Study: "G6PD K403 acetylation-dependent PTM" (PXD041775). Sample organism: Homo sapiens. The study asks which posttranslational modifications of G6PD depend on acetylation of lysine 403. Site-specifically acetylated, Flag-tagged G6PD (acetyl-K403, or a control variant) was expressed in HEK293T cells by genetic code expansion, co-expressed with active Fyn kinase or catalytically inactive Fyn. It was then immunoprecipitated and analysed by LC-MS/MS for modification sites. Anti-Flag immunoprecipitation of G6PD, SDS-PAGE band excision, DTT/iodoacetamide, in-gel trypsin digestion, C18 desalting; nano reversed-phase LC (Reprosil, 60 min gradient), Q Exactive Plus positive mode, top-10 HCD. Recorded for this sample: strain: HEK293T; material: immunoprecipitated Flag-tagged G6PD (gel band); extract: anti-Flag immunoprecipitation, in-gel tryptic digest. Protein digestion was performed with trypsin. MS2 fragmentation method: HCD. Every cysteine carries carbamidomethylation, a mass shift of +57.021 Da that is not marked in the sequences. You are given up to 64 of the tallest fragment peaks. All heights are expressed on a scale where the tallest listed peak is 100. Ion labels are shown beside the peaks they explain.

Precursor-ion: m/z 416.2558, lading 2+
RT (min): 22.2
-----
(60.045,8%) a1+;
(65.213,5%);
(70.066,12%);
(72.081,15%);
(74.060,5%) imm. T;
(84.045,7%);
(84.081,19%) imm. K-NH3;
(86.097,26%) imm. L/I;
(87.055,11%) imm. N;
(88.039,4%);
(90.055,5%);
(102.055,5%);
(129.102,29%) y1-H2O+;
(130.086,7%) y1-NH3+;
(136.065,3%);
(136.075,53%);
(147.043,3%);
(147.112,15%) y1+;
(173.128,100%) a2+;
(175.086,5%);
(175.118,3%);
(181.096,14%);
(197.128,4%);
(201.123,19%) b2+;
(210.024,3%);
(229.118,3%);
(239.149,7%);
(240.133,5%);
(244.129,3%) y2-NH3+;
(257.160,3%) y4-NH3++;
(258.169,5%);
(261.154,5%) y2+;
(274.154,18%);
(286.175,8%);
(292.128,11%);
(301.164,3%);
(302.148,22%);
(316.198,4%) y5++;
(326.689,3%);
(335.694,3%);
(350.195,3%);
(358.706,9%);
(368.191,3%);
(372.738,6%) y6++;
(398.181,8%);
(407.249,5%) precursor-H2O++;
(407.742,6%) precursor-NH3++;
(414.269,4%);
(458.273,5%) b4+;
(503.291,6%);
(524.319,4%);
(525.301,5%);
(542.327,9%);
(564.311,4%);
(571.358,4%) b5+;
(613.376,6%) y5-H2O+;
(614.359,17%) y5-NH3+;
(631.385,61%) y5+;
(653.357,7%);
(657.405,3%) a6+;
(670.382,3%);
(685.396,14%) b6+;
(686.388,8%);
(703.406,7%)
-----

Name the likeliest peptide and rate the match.
1. SITRINK - fairly high

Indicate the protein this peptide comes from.
Beta-casein (CSN2, P02666, Bos taurus), residues 37 to 43.